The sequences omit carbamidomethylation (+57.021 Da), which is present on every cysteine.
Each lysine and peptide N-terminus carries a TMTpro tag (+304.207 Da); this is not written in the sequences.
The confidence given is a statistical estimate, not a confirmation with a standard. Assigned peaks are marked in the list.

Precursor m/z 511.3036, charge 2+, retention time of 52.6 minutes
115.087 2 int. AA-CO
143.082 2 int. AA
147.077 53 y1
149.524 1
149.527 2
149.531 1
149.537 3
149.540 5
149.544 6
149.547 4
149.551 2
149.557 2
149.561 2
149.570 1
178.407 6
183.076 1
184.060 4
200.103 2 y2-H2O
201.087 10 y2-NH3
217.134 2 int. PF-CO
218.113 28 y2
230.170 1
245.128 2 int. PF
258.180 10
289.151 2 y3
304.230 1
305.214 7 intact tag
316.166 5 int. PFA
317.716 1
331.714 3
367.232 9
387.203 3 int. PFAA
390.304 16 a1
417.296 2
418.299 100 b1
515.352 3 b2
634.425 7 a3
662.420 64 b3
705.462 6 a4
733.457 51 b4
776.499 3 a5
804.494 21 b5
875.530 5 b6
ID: LPFAAAQ
Estimated confidence: high
Modified residues: only the fixed ones
Molecular formula: C42[13C]7H77N9[15N]2O12
Error: -0.2 ppm
Bonds covered: 6 of 6
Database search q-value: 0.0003
Source protein: Glycine--tRNA ligase (GARS1, P41250)
Location: 319-325
Organism: Homo sapiens

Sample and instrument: The sample was obtained from Homo sapiens. Sample conditions: strain: HCT116; material: cell lysate; extract: soluble fraction after 48-58 °C heat gradient; multiplexed treatments: water control, O-acetyl-ADP-ribose, ADP-ribose, nicotinamide, NAD, AMP (1 mM each). The peptides come from proteins digested with trypsin. Instrument: Orbitrap Fusion Lumos; fragmentation: HCD.